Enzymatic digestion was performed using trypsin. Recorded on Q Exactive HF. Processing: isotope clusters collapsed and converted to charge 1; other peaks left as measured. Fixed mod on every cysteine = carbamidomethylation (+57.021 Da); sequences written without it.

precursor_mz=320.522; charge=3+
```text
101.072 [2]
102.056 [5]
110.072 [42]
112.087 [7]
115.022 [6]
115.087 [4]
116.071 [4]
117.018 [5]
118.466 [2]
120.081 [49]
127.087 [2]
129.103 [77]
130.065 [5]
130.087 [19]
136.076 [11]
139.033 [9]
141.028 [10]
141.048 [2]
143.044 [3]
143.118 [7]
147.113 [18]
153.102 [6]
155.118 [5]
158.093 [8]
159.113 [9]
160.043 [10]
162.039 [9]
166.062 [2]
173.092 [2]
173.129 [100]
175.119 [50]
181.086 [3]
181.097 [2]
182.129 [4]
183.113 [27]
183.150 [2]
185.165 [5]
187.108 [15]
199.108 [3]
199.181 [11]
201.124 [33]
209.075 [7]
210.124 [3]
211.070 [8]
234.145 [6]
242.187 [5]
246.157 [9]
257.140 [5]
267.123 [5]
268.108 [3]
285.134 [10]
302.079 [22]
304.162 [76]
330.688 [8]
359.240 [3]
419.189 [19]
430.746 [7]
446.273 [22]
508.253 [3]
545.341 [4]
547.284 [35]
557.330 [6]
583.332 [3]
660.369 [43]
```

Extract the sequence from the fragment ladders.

The precursor sits at m/z 320.522 with charge 3+, so the neutral mass is 958.544 Da.

Take water plus a proton (19.018) as the start and read the y series from the C-terminus:
y1 175.119: +156.101 = R
y2 304.162: +129.043 = E
y3 419.189: +115.027 = D
y4 547.284: +128.095 = K
y5 660.369: +113.085 = L/I
Step from the final y ion to the whole peptide (MH+): 299.18 = a gap, perhaps L/I + W

Putting the steps together: (299.18 Da)LKDER. This is not a full sequence. L = Leu or Ile.

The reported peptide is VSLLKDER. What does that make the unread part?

299.18: VSL, 299.185 by calculation
Total: 958.545 Da calculated, 958.544 Da from the precursor.

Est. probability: 0.99
Peak labels: {"102.056": "imm E", "112.087": "imm R-NH3", "158.093": "y1-NH3", "159.113": "a2", "175.119": "y1", "187.108": "b2", "304.162": "y2", "330.688": "y5++", "419.189": "y3", "430.746": "y7++", "547.284": "y4", "660.369": "y5"}